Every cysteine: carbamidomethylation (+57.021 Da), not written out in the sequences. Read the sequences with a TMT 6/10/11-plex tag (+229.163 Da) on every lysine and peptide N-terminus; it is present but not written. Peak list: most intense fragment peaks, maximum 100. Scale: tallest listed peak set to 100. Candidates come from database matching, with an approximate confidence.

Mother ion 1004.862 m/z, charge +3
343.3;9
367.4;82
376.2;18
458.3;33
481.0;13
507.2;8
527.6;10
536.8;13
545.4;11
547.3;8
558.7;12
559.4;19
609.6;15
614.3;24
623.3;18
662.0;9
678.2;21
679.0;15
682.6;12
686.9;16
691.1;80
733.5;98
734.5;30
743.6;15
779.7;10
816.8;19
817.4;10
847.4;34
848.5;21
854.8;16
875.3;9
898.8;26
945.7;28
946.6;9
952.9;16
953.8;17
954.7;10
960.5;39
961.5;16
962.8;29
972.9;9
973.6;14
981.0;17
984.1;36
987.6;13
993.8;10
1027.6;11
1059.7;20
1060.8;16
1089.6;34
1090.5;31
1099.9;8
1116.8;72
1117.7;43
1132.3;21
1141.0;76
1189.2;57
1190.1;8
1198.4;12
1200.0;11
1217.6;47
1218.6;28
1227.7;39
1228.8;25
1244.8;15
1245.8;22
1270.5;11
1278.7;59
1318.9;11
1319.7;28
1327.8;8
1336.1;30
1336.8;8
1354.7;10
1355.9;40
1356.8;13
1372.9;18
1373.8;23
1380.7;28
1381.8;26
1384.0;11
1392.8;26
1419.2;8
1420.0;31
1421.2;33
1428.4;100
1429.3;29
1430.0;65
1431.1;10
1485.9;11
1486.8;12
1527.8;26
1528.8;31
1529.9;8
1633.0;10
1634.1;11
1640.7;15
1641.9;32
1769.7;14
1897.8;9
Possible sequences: {"IDCDNLEQYFIQQGGGPDKK": "99%"}
Modifications: only the fixed ones
Explained intensity: 47%
Bonds covered: 15 of 19
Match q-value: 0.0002
Protein: ATP-dependent RNA helicase DDX1 (DDX1, Q92499)
Location: 517-536
Measured neutral mass: 3011.564 Da
Matched peaks: 343.3 = b1 | 367.4 = y2++ or b4++ | 376.2 = y1 | 458.3 = b2 | 545.4 = y11+++ or b7++ | 691.1 = b9++ | 733.5 = b4 or y2 | 743.6 = y10++ | 847.4 = b5 | 848.5 = b5 isotope | 898.8 = y12++ | 945.7 = y4 | 946.6 = y4 isotope | 960.5 = b6 | 961.5 = b6 isotope | 962.8 = y13++ | 1059.7 = y6 | 1060.8 = y6 isotope | 1089.6 = b7 | 1116.8 = y7 | 1117.7 = y7 isotope | 1141.0 = y16++ or b18++ | 1198.4 = y17++ | 1217.6 = b8 | 1218.6 = b8 isotope | 1244.8 = y8 | 1336.1 = y19++ | 1372.9 = y9 | 1380.7 = b9 | 1381.8 = b9 isotope | 1485.9 = y10 | 1486.8 = y10 isotope | 1527.8 = b10 | 1528.8 = b10 isotope | 1633.0 = y11 | 1634.1 = y11 isotope | 1640.7 = b11

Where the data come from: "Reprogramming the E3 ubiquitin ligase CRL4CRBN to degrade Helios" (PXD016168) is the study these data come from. Taxonomy: Homo sapiens. Experimental condition: run type: fraction series; strain: Jurkat; material: cells; health: T-cell acute lymphoblastic leukemia cell line; time: 4 hours; tmt channels: vehicle (DMSO) x3, ALV1 1 µM, ALV2 1 µM; fraction: 22. Digestion was done with trypsin. MS/MS on Orbitrap Fusion Lumos, fragmentation by CID. Expect fragment mass errors of up to 0.5 m/z.